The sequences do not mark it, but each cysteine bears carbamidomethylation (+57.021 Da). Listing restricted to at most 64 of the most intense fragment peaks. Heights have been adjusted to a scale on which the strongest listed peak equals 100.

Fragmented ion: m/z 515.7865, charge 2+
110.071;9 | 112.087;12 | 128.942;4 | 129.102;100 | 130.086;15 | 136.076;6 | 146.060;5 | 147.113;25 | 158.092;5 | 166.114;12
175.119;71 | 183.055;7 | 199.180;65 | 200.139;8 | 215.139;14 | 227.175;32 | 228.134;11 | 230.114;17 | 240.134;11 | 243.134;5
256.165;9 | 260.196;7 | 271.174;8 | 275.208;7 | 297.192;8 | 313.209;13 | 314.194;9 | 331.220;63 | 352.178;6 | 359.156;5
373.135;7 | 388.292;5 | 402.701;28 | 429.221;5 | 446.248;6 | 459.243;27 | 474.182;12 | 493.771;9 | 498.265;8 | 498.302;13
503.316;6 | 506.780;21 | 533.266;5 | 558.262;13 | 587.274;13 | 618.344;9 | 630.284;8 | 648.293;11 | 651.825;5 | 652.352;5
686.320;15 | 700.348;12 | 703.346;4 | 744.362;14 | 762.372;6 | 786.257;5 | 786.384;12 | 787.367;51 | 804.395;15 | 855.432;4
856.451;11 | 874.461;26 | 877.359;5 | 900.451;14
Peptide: LLTQEN(deam)RR
Confidence: confident, 99%
Modified residues: deamidation on N6
Share of listed intensity explained: 58%
Source protein: Glycogen debranching enzyme (AGL, P35573)
Position in protein: 316-323
Taxon: Homo sapiens
Measured neutral mass: 1029.558 Da
Order taken from the database: Q4-E5
Annotated peaks: y1+ at 175.12, y2+ at 331.22, y3+ at 446.25, y5+ at 703.35, y5++ at 352.18, y6+ at 804.40, y6++ at 402.70, y7++ at 459.24, b2+ at 227.18, b6+ at 700.35, b7+ at 856.45, y1-NH3+ at 158.09, y2-H2O+ at 313.21, y2-NH3+ at 314.19, y3-NH3+ at 429.22, y4-NH3+ at 558.26, y5-NH3+ at 686.32, y6-H2O+ at 786.38, y6-NH3+ at 787.37, y7-NH3+ at 900.45, a2+ at 199.18, parent-H2O++ at 506.78, LT internal at 215.14, TQ internal at 230.11, TQE internal at 359.16, QEN(deam) internal at 373.14, TQEN(deam) internal at 474.18, R-NH3 immonium at 112.09

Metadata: Sample organism: Homo sapiens. Digestion of the proteins employed trypsin. Acquisition details: instrument Q Exactive, fragmentation HCD.